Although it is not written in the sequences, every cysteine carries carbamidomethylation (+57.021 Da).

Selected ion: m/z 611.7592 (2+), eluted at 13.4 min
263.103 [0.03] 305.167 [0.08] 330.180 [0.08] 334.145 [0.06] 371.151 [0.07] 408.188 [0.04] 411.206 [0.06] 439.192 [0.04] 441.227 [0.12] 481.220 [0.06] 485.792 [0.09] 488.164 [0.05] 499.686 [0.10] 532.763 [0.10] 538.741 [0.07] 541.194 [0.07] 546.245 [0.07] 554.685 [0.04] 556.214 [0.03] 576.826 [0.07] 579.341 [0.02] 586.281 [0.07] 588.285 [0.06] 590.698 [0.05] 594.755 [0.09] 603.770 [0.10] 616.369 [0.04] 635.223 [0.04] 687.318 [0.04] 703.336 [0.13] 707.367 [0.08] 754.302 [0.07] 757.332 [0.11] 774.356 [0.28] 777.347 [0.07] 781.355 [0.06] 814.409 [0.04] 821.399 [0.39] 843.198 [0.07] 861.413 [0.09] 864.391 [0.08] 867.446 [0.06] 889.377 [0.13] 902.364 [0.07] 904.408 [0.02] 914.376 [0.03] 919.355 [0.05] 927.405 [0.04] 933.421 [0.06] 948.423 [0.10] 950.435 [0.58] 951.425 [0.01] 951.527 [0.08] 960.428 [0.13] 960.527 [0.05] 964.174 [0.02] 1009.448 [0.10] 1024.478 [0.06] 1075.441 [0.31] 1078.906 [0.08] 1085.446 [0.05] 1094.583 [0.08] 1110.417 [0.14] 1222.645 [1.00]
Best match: FDADADFHER (0.99)
PTMs: none; Error: -1.0 ppm; Neutral mass: 1221.504 Da; Order taken from the database: A5-D6, E9-R10
Peak labels: y(3) = 441.23, y(4) = 588.29, y(6) = 774.36, y(7) = 889.38, y(8) = 960.43, y(9) = 1075.44, b(2) = 263.10, b(3) = 334.15, b(6) = 635.22, b(8) = 919.36, y(6)-NH3 = 757.33

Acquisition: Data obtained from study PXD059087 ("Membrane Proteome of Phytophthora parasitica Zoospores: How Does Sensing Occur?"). The sample comes from Phytophthora nicotianae. Experimental condition: material: zoospore flagella membrane fraction; time: zoospore stage; medium: V8 liquid medium, then 2% water agar for 7 days, zoospores released in water; extract: membrane-enriched (Mem-PER), SDS-PAGE gel band in-gel tryptic digest. Protein cleavage by trypsin. Measured on timsTOF Pro.